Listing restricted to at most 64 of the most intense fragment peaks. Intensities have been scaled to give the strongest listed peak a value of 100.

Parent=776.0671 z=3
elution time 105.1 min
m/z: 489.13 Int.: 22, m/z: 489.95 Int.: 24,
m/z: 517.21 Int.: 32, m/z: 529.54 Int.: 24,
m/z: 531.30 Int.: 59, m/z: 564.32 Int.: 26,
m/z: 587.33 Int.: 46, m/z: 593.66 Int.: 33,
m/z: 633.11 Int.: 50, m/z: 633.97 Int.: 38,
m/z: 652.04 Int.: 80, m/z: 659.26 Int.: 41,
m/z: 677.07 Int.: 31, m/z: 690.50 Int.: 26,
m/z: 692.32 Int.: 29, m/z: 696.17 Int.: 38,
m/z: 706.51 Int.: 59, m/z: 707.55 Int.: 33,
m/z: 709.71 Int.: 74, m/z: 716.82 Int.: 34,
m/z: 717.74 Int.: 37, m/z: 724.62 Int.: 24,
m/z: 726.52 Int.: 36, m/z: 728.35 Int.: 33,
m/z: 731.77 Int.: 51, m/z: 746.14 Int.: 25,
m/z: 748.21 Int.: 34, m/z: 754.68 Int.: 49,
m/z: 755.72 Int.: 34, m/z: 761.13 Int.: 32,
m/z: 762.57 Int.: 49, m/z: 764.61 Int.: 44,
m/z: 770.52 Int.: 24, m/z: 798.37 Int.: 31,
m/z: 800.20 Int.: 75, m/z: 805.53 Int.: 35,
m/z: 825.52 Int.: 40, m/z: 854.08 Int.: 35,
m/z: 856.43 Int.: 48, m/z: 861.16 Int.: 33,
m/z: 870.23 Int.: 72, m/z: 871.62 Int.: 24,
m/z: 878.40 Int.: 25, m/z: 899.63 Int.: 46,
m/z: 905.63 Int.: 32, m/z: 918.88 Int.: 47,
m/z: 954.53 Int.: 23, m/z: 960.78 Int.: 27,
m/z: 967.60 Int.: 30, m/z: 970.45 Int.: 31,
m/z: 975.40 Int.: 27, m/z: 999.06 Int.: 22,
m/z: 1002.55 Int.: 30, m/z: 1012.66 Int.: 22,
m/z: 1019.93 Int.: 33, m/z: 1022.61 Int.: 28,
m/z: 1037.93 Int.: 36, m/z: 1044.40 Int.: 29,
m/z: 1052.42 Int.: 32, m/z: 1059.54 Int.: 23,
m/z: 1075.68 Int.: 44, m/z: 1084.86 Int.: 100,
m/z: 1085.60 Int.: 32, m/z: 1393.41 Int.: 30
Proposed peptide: [TMT6plex]-YSLLPFANESGTSAAAEVNR (0.90)
Modified residues: a TMT 6/10/11-plex tag on the N-terminus | Precursor error: -0.4 ppm | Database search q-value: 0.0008 | From protein: Serine/threonine-protein kinase LATS2 (LATS2, Q9NRM7) | Position in protein: 82-101
What each peak is:
517.21: y4+
659.26: y6+
975.40: y10+
762.57: y15++
967.60: y19++
706.51: b4+
870.23: b15++
905.63: b16++
970.45: b17++
1019.93: b18++
770.52: precursor-H2O+++
707.55: b4+ M+1

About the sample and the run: The sample under study is from Homo sapiens. Sample details: fraction: 17. Proteins were cut into peptides with trypsin. Peptides were fragmented with CID and the spectra were recorded on Orbitrap Fusion Lumos. Low-resolution MS/MS; allow 0.5 m/z on fragment masses.